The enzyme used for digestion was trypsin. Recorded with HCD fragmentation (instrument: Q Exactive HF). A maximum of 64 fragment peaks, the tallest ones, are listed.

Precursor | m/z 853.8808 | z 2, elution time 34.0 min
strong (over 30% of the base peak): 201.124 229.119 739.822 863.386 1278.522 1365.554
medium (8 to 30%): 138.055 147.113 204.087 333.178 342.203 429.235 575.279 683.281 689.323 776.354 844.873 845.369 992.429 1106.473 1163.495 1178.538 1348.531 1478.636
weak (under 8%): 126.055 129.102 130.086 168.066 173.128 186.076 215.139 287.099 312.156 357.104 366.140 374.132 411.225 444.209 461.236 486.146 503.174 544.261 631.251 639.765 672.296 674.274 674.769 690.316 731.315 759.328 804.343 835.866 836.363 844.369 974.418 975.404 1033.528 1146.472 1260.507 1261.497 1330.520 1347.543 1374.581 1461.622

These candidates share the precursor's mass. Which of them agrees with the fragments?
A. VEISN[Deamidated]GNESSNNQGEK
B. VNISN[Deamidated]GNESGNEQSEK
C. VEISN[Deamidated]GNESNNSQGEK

Candidate A: VEISN[Deamidated]GNESSNNQGEK. b and y ion matches: 23 for A, 2 for B and 21 for C.

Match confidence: 99%
Peaks accounted for:
129.102 y1-H2O
130.086 y1-NH3
147.113 y1
201.124 a2
229.119 b2
287.099 internal N[Deamidated]GN
333.178 y3
342.203 b3
374.132 internal SN[Deamidated]GN
411.225 b4-H2O
429.235 b4
444.209 y4-NH3
461.236 y4
544.261 b5
575.279 y5
631.251 y12-NH3++
639.765 y12++
672.296 y6-NH3
674.274 y13-H2O++
674.769 y13-NH3++
683.281 y13++
689.323 y6
731.315 y14-NH3++
739.822 y14++
759.328 y7-NH3
776.354 y7
804.343 y15++
844.369 b8
844.873 precursor-H2O++
845.369 precursor-NH3++
863.386 y8
974.418 y9-H2O
975.404 y9-NH3
992.429 y9
1106.473 y10
1146.472 y11-NH3
1163.495 y11
1260.507 y12-H2O
1261.497 y12-NH3
1278.522 y12
1347.543 y13-H2O
1348.531 y13-NH3
1365.554 y13
1374.581 b13
1461.622 y14-NH3
1478.636 y14